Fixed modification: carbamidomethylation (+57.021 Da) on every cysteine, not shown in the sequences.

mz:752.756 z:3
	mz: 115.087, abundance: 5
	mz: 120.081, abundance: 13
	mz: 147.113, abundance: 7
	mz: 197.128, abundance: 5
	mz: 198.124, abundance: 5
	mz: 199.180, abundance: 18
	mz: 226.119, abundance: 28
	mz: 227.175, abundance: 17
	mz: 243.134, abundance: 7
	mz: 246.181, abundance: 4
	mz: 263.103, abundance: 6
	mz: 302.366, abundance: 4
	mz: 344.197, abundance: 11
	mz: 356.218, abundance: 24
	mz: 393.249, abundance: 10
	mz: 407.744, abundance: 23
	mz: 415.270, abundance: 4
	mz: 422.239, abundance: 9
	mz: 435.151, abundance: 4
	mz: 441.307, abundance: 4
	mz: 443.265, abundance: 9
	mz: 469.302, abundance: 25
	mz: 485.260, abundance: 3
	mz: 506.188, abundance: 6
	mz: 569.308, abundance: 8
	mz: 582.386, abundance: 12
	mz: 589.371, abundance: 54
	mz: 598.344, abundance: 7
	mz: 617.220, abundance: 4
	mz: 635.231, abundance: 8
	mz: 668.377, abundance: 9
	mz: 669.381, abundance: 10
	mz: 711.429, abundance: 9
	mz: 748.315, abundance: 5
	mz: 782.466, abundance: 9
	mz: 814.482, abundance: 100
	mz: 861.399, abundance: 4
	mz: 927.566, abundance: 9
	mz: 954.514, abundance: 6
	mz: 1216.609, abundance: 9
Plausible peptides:
1. IIELIEAGDFDLLPQPVFVK [99%]
PTMs: none
Formula: C108H170N22O30
Theoretical neutral mass: 2255.2453 Da
Backbone bonds with an ion: 14 of 19
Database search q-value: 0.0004
Measured neutral mass: 2255.246 Da
Order not shown by the fragments: G8-D9, F10-D11, P14-Q15, P16-V17
Peak identities: F immonium at 120.081; y1 at 147.113; y3 2+ at 197.128; int. PQ-CO at 198.124; a2 at 199.180; int. PQ at 226.119; b2 at 227.175; int. IE at 243.134; y2 at 246.181; int. DF at 263.103; int. PVF at 344.197; b3 at 356.218; y3 at 393.249; y7 2+ at 407.744; int. PQPV at 422.239; int. GDFD at 435.151; a4 at 441.307; int. PVFV at 443.265; b4 at 469.302; int. ELIE at 485.260; int. PQPVF at 569.308; b5 at 582.386; y5 at 589.371; int. PQPVFV at 668.377; b6 at 711.429; b7 at 782.466; y7 at 814.482; y8 at 927.566; b9 at 954.514; b11 at 1216.609

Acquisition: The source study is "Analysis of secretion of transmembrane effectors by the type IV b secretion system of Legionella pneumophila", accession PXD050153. The origin of the sample is Legionella pneumophila. Cleaved with trypsin. The peptide ions were fragmented by HCD; the mass spectrometer was Q Exactive.